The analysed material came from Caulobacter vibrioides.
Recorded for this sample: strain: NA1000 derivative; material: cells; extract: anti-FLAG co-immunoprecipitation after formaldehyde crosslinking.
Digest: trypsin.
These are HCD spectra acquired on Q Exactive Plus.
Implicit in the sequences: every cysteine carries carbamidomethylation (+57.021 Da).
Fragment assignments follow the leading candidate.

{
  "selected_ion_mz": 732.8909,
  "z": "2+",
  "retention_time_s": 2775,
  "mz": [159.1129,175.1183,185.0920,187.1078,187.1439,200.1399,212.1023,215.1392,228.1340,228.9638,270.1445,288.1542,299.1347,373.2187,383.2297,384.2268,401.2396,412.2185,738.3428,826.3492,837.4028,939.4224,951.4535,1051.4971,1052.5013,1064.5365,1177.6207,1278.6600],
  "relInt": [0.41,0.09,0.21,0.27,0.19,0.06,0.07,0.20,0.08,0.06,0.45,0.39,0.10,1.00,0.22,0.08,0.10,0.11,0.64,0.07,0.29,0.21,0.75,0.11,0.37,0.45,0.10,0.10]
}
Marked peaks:
175.1183 → y1 +R
373.2187 → y3 +PT
738.3428 → y6 +SYD
837.4028 → y7 +V
951.4535 → y8 +N
1064.5365 → y9 +L
1177.6207 → y10 +L
1278.6600 → y11 +T
187.1078 → b2 +SV
288.1542 → b3 +T
401.2396 → b4 +L
270.1445 → b3-H2O
383.2297 → b4-H2O
159.1129 → a2
187.1439 → int. TL-CO
200.1399 → int. LN-CO
215.1392 → int. TL
228.1340 → int. LN
Potential peptides:
1. SVTLLNVSYDPTR: 99%
Modifications: none; Formula: C64H105N17O22; Theoretical neutral mass: 1463.7620 Da; Error: +3.6 ppm; Protein match: ABC-type sulfate transport system, periplasmic component (CCNA_00288, A0A0H3C475); Protein positions: 40-52; Organism: Caulobacter vibrioides; Residues whose order the peaks leave open: S1-V2, S8-D10, P11-T12